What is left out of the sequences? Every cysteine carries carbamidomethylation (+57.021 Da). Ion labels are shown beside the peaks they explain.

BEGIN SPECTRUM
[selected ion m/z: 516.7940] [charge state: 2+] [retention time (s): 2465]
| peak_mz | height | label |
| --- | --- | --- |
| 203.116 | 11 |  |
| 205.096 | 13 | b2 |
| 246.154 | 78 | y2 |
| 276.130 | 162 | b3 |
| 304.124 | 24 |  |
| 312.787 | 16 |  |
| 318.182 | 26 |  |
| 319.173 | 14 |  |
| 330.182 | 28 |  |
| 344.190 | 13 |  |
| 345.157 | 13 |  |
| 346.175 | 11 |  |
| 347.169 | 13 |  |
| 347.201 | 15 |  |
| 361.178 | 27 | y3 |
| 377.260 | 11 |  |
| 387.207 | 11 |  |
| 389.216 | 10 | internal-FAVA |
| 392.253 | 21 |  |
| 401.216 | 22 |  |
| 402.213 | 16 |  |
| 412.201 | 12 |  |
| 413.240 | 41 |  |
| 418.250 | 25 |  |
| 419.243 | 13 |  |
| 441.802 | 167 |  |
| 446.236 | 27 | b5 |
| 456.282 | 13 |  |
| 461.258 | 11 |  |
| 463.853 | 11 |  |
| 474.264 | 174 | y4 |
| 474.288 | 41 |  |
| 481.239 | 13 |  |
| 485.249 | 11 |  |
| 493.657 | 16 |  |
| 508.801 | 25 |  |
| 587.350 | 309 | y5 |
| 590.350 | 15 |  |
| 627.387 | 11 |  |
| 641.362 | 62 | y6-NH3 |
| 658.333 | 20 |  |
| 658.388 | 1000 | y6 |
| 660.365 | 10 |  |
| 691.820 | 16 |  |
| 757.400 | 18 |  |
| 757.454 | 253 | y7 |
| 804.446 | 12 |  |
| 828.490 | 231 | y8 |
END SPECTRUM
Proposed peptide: GFAVALIDAR
Est. probability: 0.99
Mods: none
Formula: C47H77N13O13
Calculated mass: 1031.5764 Da
Bonds covered: 7 of 9
Order taken from the database: G1-F2, A9-R10

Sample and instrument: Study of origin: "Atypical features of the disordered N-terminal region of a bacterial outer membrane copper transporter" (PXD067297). Organism: Caulobacter vibrioides NA1000. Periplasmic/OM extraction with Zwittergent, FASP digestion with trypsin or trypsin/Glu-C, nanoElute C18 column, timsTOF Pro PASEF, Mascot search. Experimental condition: strain: NA1000; medium: PYE. The digestion used trypsin. The instrument was timsTOF Pro.